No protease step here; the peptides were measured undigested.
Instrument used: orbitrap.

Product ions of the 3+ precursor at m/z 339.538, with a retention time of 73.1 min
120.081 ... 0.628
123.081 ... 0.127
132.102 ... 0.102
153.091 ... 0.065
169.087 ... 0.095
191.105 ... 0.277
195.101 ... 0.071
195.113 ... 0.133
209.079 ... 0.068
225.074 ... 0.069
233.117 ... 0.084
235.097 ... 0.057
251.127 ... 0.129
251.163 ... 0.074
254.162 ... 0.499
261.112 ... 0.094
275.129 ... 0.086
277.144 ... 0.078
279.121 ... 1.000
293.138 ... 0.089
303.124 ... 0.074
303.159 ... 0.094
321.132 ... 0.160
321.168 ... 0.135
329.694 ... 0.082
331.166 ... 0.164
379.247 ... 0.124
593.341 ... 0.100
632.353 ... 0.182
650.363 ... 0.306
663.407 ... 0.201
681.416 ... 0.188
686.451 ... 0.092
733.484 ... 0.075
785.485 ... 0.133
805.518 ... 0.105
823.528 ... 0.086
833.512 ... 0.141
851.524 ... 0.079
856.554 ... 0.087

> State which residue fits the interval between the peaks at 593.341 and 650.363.
Difference 57.022, in line with glycine (G) (residue mass 57.021).

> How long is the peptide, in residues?
It has 9 residues.

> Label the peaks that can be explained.
immonium F (120.081) | b2+ (254.162) | y6+ (650.363) | b6-H2O+ (663.407) | b6+ (681.416) | y6-H2O+ (632.353) | b8-H2O+ (833.512) | y5+ (593.341) | a8+ (823.528) | b8+ (851.524)

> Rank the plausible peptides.
1. RPLGTRLGF (99%)

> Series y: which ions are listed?
y5 and y6.